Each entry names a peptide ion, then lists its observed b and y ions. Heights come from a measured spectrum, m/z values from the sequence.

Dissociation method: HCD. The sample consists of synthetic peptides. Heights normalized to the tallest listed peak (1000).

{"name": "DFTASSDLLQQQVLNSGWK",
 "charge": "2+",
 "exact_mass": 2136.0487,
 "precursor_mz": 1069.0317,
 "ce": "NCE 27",
 "mz_array": [147.113, 263.103, 333.192, 364.150, 390.214, 435.187, 477.246, 522.219, 591.289, 609.251, 704.373, 724.278, 803.441, 837.362, 887.460, 931.500, 937.984, 950.447, 1059.558, 1078.505, 1187.617, 1206.564, 1300.701, 1334.622, 1413.785, 1433.691, 1528.812, 1546.775, 1615.844, 1702.876, 1773.913],
 "intensity_array": [160, 260, 120, 310, 340, 170, 500, 160, 850, 60, 910, 310, 490, 350, 30, 550, 60, 310, 730, 120, 1000, 110, 700, 70, 240, 100, 250, 30, 250, 240, 60],
 "ion": ["y1", "b2", "y2", "b3", "y3", "b4", "y4", "b5", "y5", "b6", "y6", "b7", "y7", "b8", "y16^2", "y8", "y17^2", "b9", "y9", "b10", "y10", "b11", "y11", "b12", "y12", "b13", "y13", "b14", "y14", "y15", "y16"]}

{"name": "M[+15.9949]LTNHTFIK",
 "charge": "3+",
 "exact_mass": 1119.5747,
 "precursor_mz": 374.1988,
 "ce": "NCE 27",
 "mz_array": [147.113, 254.660, 260.197, 307.142, 323.190, 357.666, 380.211, 407.265, 430.735, 476.217, 487.277, 508.313, 645.372, 759.415, 860.462, 861.392],
 "intensity_array": [1000, 70, 380, 30, 230, 20, 300, 370, 840, 50, 130, 560, 240, 100, 50, 20],
 "ion": ["y1", "y4^2", "y2", "b5^2", "y5^2", "b6^2", "y6^2", "y3", "y7^2", "b4", "y8^2", "y4", "y5", "y6", "y7", "b7"]}

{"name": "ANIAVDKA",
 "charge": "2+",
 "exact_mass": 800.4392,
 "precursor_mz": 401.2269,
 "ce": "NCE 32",
 "mz_array": [186.087, 218.150, 299.171, 308.687, 333.177, 370.208, 432.245, 503.282, 616.366, 730.409],
 "intensity_array": [1000, 440, 150, 10, 470, 20, 400, 590, 160, 30],
 "ion": ["b2", "y2", "b3", "y6^2", "y3", "b4", "y4", "y5", "y6", "y7"]}

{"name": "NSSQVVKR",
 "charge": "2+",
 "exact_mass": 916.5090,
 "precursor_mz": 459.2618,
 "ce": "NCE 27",
 "mz_array": [175.119, 202.082, 289.114, 303.214, 315.208, 358.724, 402.240, 402.282, 417.173, 501.351, 516.241, 615.310, 629.409, 716.441, 803.473],
 "intensity_array": [360, 430, 40, 130, 30, 400, 600, 170, 70, 400, 80, 50, 540, 1000, 180],
 "ion": ["y1", "b2", "b3", "y2", "y5^2", "y6^2", "y7^2", "y3", "b4", "y4", "b5", "b6", "y5", "y6", "y7"]}

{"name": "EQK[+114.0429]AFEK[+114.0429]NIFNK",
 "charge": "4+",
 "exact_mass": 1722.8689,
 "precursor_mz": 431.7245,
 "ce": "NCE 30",
 "mz_array": [147.113, 204.616, 258.108, 261.156, 408.224, 439.248, 500.246, 503.769, 521.308, 571.283, 577.304, 635.351, 732.367, 877.489, 1006.532],
 "intensity_array": [290, 20, 40, 660, 1000, 90, 30, 50, 240, 30, 130, 250, 60, 90, 60],
 "ion": ["y1", "y3^2", "b2", "y2", "y3", "y6^2", "b3", "y7^2", "y4", "b4", "y8^2", "y5", "b10^2", "y6", "y7"]}

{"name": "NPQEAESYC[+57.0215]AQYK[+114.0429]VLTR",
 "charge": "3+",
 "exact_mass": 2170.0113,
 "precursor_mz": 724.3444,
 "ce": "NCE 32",
 "mz_array": [175.119, 212.103, 276.167, 340.162, 365.732, 389.251, 447.264, 469.204, 488.319, 511.293, 540.241, 546.812, 626.827, 669.284, 708.359, 730.457, 751.875, 756.316, 816.396, 851.914, 893.520, 916.436, 919.379, 1021.579, 1079.410, 1092.616, 1252.647, 1415.710, 1502.742],
 "intensity_array": [180, 80, 300, 140, 40, 470, 150, 140, 570, 30, 70, 30, 110, 140, 40, 640, 40, 180, 40, 50, 1000, 50, 70, 500, 30, 540, 320, 70, 70],
 "ion": ["y1", "b2", "y2", "b3", "y5^2", "y3", "y6^2", "b4", "y4", "y7^2", "b5", "y8^2", "y9^2", "b6", "y10^2", "y5", "y11^2", "b7", "y12^2", "y13^2", "y6", "y14^2", "b8", "y7", "b9", "y8", "y9", "y10", "y11"]}

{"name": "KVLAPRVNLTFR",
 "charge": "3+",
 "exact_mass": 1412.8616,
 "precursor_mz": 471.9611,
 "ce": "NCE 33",
 "mz_array": [175.119, 228.171, 501.796, 537.314, 593.856, 643.391, 650.362, 749.430],
 "intensity_array": [160, 30, 110, 200, 1000, 550, 10, 20],
 "ion": ["y1", "b2", "y8^2", "y9^2", "y10^2", "y11^2", "y5", "y6"]}

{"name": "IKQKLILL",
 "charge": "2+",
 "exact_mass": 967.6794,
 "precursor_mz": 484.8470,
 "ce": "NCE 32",
 "mz_array": [132.102, 242.186, 245.186, 306.216, 362.758, 370.245, 419.300, 428.305, 498.340, 599.449, 611.424, 724.508, 727.508, 837.592, 855.603],
 "intensity_array": [290, 150, 470, 50, 290, 300, 200, 380, 100, 110, 490, 1000, 310, 200, 200],
 "ion": ["y1", "b2", "y2", "b5^2", "b6^2", "b3", "b7^2", "y7^2", "b4", "y5", "b5", "b6", "y6", "b7", "y7"]}